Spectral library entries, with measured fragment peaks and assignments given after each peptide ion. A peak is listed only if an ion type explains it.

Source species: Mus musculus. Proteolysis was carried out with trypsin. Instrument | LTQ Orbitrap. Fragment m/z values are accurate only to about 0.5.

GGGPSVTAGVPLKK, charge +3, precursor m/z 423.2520
172.01 : 43 [b3]
243.22 : 71 [y4++]
356.95 : 23 [y7++]
366.28 : 270 [y11+++]
379.34 : 157 [y12-H2O+++]
385.30 : 817 [y12+++]
404.70 : 296 [y13+++]
407.61 : 119 [y8++]
456.92 : 72 [y9++]
485.35 : 124 [y4]
486.33 : 28 [y4 isotope]
500.48 : 121 [y10++]
549.01 : 630 [y11++]
577.51 : 999 [y12++]
606.05 : 27 [y13++]
666.37 : 46 [b9-H2O]
667.34 : 11 [b9-H2O isotope]
Chance of being right: 99%